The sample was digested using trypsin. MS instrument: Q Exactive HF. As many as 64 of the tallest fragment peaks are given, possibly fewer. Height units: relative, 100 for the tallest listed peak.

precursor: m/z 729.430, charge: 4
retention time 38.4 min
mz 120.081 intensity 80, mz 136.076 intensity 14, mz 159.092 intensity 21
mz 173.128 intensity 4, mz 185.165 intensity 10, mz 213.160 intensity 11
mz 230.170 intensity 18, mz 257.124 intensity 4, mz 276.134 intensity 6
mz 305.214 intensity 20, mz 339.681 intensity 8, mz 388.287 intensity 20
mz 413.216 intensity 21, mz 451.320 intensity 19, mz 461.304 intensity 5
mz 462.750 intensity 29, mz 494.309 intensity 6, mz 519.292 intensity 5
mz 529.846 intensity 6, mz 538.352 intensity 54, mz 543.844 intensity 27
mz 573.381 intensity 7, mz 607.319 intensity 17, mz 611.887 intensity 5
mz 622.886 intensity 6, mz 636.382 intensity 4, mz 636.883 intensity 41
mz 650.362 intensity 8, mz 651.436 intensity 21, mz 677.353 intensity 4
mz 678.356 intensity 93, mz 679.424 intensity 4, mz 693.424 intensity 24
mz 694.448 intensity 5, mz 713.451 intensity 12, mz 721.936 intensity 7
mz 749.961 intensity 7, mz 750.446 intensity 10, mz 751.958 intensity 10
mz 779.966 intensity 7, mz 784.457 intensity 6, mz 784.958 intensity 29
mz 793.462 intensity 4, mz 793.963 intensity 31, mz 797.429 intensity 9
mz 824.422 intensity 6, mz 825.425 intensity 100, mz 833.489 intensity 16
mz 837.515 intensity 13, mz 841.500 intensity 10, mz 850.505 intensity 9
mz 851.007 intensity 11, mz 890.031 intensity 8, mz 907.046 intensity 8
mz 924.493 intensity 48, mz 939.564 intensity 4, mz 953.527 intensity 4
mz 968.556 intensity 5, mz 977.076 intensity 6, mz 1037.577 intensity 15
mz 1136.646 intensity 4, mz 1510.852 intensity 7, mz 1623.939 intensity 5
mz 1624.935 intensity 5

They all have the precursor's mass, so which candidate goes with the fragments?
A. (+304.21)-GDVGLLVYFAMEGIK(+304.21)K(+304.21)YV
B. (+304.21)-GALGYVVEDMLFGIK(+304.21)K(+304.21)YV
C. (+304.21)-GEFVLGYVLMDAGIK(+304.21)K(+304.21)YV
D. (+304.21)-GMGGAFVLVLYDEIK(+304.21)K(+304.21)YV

Choice D, (+304.21)-GMGGAFVLVLYDEIK(+304.21)K(+304.21)YV.

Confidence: 99%
Assigned peaks:
* 120.081 = imm. F
* 136.076 = imm. Y
* 185.165 = VL-28 internal
* 213.160 = VL internal
* 276.134 = GAF internal
* 305.214 = intact tag
* 573.381 = y4^2+
* 607.319 = b4
* 650.362 = a5
* 678.356 = b5
* 694.448 = y6^2+
* 713.451 = y3
* 751.958 = y7^2+
* 797.429 = a6
* 825.425 = b6
* 833.489 = y8^2+
* 890.031 = y9^2+
* 924.493 = b7
* 939.564 = y10^2+
* 1037.577 = b8
* 1136.646 = b9